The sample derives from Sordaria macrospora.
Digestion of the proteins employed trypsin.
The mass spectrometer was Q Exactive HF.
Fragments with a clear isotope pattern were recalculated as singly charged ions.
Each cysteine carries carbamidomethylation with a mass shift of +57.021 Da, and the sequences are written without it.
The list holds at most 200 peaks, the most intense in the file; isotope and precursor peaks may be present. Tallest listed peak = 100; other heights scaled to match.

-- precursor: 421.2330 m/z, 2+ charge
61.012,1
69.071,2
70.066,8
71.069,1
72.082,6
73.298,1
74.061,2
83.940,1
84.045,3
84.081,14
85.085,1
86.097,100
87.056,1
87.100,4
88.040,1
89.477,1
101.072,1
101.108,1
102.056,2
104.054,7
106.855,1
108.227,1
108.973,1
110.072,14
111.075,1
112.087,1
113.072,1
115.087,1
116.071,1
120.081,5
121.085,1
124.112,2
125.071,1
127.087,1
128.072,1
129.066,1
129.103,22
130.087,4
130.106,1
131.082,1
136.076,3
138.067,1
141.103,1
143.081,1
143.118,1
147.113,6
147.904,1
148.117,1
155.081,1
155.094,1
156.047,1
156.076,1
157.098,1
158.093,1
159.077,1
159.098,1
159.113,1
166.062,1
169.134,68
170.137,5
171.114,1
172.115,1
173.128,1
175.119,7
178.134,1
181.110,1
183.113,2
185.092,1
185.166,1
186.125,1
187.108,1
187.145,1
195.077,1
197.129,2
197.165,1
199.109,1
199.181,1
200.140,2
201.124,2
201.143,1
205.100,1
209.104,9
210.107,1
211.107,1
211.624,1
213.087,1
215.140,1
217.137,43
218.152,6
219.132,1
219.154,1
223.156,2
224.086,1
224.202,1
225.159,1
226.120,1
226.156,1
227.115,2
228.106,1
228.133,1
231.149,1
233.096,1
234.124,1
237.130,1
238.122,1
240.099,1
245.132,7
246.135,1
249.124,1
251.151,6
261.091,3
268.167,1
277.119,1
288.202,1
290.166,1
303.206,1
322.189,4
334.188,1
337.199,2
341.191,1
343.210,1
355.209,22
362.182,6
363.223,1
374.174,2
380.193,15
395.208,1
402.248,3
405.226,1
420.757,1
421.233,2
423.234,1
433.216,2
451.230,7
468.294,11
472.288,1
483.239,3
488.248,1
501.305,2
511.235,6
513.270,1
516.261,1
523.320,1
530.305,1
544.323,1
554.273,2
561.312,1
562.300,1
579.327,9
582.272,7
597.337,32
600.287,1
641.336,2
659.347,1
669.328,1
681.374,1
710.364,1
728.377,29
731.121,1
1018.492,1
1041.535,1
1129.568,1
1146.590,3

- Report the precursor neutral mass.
  840.451 Da, found by subtracting 1.00728 from the m/z and multiplying the difference by 2.

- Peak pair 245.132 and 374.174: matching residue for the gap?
  Observed difference: 129.042. Matching residue: glutamate (E). Residue mass: 129.043.

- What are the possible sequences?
  #1 LMELHAK - very high

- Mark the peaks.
  * 147.113 = y1+
* 218.152 = y2+
* 355.209 = y3+
* 468.294 = y4+
* 597.337 = y5+
* 728.377 = y6+
* 245.132 = b2+
* 374.174 = b3+
* 129.103 = y1-H2O+
* 130.087 = y1-NH3+
* 200.140 = y2-H2O+
* 201.124 = y2-NH3+
* 337.199 = y3-H2O+
* 579.327 = y5-H2O+
* 290.166 = y5-H2O++
* 710.364 = y6-H2O+
* 217.137 = a2+
* 421.233 = precursor++
* 181.110 = int. HA-CO
* 209.104 = int. HA
* 223.156 = int. LH-CO
* 233.096 = int. ME-CO
* 251.151 = int. LH
* 261.091 = int. ME
* 322.189 = int. LHA
* 362.182 = int. ELH-H2O
* 380.193 = int. ELH
* 451.230 = int. ELHA
* 511.235 = int. MELH
* 84.045 = Imm-E-H2O
* 84.081 = Imm-K-NH3
* 86.097 = Imm-L/I
* 101.108 = Imm-K
* 102.056 = Imm-E
* 104.054 = Imm-M
* 110.072 = Imm-H
* 85.085 = Imm-K-NH3 13C
* 87.100 = Imm-L/I 13C
* 111.075 = Imm-H 13C
* 130.106 = y1-H2O+ 13C
* 148.117 = y1+ 13C
* 201.143 = y2-H2O+ 13C
* 210.107 = int. HA 13C
* 219.154 = y2+ 13C
* 246.135 = b2+ 13C